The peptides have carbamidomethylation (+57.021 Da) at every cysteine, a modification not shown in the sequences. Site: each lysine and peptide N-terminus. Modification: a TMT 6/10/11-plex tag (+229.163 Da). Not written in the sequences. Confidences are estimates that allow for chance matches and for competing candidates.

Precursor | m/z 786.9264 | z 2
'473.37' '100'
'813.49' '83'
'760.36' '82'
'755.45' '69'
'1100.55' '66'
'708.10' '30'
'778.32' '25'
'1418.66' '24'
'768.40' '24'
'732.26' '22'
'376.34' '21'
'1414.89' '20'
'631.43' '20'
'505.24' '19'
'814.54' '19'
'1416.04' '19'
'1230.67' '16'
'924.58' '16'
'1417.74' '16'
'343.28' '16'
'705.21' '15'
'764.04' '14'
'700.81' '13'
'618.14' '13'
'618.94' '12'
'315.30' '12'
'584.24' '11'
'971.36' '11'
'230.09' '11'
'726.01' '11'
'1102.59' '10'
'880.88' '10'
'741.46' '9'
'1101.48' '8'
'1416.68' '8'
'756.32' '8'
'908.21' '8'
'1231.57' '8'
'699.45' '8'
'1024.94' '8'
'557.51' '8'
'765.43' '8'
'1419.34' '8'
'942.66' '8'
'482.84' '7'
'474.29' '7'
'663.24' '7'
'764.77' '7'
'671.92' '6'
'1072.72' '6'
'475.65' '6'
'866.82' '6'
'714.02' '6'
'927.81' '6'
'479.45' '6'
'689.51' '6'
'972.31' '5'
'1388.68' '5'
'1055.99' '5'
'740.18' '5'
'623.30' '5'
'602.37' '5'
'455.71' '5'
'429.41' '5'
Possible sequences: {"IGACEPNEPK": "99%"}
Molecular formula: C62[13C]8H115N15[15N]2O21S; Calculated monoisotopic mass: 1571.8383 Da; Precursor mass error: -0.0 ppm; Matched intensity: 48%; Cleavages seen: 7 of 9; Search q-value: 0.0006; Precursor neutral mass: 1571.838 Da; Order taken from the database: G2-A3, P6-N7
Peak labels: 473.37 y2, 813.49 y5, 760.36 b5, 1100.55 b8, 376.34 y1, 631.43 b4, 814.54 y5 iso1, 1230.67 y9, 924.58 y6-18, 343.28 b1, 315.30 a1, 1102.59 y7, 1101.48 b8 iso1, 1231.57 y9 iso1, 699.45 y4-17, 942.66 y6, 474.29 y2 iso1, 602.37 y3

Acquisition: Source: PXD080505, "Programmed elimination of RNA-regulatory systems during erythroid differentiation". The study's record names Homo sapiens and Mus musculus. Sample conditions: material: sorted blood reticulocytes; method: TMT multiplexed, SPS-MS3 with FAIMS; fraction: BPRP fraction 01. The enzyme used for digestion was trypsin. Fragmentation method: CID. Fragments were measured at unit resolution, so match them within 0.5 m/z.